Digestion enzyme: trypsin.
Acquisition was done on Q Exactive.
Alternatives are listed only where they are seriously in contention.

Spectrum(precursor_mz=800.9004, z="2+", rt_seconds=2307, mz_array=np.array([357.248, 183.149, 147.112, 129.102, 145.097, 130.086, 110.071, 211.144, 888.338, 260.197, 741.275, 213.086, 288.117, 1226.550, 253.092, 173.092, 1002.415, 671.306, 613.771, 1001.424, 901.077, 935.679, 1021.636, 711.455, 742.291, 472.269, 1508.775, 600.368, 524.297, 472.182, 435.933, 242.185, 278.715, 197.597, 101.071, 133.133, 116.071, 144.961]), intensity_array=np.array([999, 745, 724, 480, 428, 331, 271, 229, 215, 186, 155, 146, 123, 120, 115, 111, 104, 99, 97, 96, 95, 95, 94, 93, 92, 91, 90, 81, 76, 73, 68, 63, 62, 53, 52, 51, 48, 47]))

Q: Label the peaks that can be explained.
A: y1 147.112, y2 260.197, y3 357.248, y4 472.269, y5 600.368, b2 173.092, b3 288.117, b7 741.275, b8 888.338, b9 1001.424, b12 2+ 671.306, y1-H2O 129.102, y1-NH3 130.086, y2-H2O 242.185, b11-H2O 1226.550, b11-H2O 2+ 613.771, a2 145.097, int(PI-CO) 183.149, int(PI) 211.144, int(DP) 213.086, int(HD) 253.092, H immonium 110.071

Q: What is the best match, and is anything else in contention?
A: TADSNHDFLKDPIK
ID confidence: 0.99

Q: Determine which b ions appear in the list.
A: b2, b3, b7, b8, b9 and b12.

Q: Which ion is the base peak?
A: That's y3 at m/z 357.248, in other words the last 3 residues (PIK), charge 1+.